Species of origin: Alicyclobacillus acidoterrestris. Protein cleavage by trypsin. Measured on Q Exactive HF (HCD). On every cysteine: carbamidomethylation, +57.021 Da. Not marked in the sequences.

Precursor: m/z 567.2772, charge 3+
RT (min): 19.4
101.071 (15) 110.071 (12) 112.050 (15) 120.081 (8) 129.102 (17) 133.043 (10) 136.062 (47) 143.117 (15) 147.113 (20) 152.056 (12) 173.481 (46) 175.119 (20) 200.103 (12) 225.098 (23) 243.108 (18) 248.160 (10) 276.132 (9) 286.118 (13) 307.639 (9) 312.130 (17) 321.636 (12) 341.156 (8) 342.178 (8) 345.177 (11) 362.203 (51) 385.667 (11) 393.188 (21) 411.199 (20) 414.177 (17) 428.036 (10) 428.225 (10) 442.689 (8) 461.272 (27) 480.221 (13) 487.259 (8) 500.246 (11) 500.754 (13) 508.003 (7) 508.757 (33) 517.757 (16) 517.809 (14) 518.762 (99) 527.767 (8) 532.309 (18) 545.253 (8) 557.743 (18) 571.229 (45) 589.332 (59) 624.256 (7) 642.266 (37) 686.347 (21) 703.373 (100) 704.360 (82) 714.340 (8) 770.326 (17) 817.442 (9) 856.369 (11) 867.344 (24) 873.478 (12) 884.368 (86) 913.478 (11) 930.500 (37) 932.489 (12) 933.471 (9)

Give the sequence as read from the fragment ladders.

With a charge of 3+, the precursor at m/z 567.2772 amounts to 1698.810 Da as a neutral molecule.

y series | from C-terminus | start H2O + H+ (19.018):
y1 147.113: +128.095 = K
y2 248.160: +101.047 = T
y3 362.203: +114.043 = N
y4 461.272: +99.069 = V
y5 532.309: +71.037 = A
y6 589.332: +57.023 = G
y7 703.373: +114.041 = N
y9 873.478: +170.105 = perhaps A + V, or G + L/I (order unknown)
y10 930.500: +57.022 = G
Whole peptide (MH+) minus the last y ion: 769.32 = a gap, left open

b ladder as read from the N-terminus, with a proton (1.007) as the base:
b2 225.098: +224.091 = perhaps H + S (order unknown)
b3 312.130: +87.032 = S
b4 411.199: +99.069 = V
b5 571.229: +160.030 = C(+57.02)
b6 642.266: +71.037 = A
b7 770.326: +128.060 = Q
b? 884.368: +114.042 = a mass that would fit N, or G + G

The complement of y 873.478 lies 57.02 from b 884.368: G
The complement of y 703.373 lies 113.08 from b 884.368: L/I

So far the sequence reads [224.091]SVCAQGGLNGAVNTK, with masses in place of the unread parts. Any L could be I.

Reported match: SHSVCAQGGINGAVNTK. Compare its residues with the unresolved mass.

224.091 Da is SH, whose residues add up to 224.091.
The peptide's calculated mass is 1698.811 Da.

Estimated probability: 0.99
Fragment annotation:
147.113,y1
248.160,y2
362.203,y3
461.272,y4
532.309,y5
589.332,y6
703.373,y7
873.478,y9
930.500,y10
225.098,b2
312.130,b3
411.199,b4
571.229,b5
286.118,b5++
642.266,b6
321.636,b6++
770.326,b7
385.667,b7++
414.177,b8++
884.368,b9
442.689,b9++
129.102,y1-H2O
345.177,y3-NH3
686.347,y7-NH3
913.478,y10-NH3
393.188,b4-H2O
624.256,b6-H2O
867.344,b9-NH3
856.369,a9
200.103,internal AQ
243.108,internal QGG
342.178,internal GGIN
101.071,immonium Q
110.071,immonium H
133.043,immonium C(cam)